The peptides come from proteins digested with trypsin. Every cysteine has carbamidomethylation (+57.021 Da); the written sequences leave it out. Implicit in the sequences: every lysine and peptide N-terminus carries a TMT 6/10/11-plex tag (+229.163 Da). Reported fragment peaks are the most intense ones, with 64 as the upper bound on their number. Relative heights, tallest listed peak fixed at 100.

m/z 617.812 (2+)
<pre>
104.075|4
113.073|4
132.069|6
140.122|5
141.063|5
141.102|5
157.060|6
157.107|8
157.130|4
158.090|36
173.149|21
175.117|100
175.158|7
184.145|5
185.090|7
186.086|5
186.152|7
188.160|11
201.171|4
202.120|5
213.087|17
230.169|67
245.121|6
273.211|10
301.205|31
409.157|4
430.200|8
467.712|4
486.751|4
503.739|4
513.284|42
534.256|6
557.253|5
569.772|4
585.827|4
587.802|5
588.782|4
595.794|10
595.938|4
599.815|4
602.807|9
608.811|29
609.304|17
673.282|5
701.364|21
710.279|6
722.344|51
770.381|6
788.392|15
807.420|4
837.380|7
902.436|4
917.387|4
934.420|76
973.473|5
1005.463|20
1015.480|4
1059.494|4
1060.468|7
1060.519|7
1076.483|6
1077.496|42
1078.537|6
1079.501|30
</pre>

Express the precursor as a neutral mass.
From (m/z − 1.00728) × 2 we get 1233.609 Da.

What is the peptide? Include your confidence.
APDTSSNASR (99%)

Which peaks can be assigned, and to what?
- 175.117: y1+
- 934.420: y9+
- 230.169: whole tag
- 722.344: y7+
- 513.284: b3+
- 158.090: y1-NH3+
- 301.205: b1+
- 608.811: p-H2O++
- 701.364: b5+
- 609.304: p-NH3++
- 213.087: internal-PD
- 788.392: b6+
- 273.211: a1+
- 157.107: y1-H2O+
- 430.200: y4-NH3+
- 1060.519: b9+
- 185.090: internal-PD-CO
- 245.121: y2-NH3+
- 534.256: y5+
- 770.381: b6-H2O+
- 186.086: internal-NA
- 973.473: b8+
- 902.436: b7+
- 467.712: y9++
- 917.387: y9-NH3+

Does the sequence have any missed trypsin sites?
No.

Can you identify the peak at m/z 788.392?
The peak at m/z 788.392 comes from b6+, that is, the first 6 residues (APDTSS), charge 1+.